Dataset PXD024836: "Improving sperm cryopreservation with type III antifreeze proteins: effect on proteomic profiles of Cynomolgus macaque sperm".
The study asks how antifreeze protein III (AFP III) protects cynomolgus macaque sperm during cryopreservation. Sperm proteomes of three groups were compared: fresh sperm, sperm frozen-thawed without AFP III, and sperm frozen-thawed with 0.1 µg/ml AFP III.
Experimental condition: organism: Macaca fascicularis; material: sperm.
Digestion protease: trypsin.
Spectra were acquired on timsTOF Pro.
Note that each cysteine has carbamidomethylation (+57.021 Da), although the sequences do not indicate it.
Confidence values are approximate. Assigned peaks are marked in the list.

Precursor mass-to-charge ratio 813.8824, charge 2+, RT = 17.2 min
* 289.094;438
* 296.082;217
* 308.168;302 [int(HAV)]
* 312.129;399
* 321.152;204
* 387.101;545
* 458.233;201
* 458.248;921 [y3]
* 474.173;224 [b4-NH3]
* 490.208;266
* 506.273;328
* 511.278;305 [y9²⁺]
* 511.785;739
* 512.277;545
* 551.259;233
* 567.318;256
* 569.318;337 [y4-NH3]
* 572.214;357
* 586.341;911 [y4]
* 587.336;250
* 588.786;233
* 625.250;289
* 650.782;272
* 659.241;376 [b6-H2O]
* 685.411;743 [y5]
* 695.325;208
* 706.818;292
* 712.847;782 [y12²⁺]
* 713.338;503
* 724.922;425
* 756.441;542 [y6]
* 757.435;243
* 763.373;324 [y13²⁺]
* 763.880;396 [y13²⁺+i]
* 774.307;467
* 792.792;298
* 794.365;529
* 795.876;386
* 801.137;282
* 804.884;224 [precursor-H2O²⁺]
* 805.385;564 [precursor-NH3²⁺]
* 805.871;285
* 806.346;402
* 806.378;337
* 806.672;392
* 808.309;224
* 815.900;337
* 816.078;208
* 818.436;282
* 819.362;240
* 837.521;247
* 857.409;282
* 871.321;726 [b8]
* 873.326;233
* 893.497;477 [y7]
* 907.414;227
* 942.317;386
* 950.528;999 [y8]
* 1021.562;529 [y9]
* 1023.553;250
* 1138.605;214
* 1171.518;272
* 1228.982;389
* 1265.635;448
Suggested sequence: TTCQDAGHAVKPWR [0.99]
Modified residues: only the fixed ones; Chemical formula: C69H107N23O21S; Monoisotopic mass: 1625.7733 Da; Mass error: -14.1 ppm; Share of listed intensity explained: 39%; Backbone bonds with an ion: 9 of 13; Measured neutral mass: 1625.750 Da; Specificity: one end was not made by the enzyme; Order not fixed by the main ion series: C3-D5, P12-R14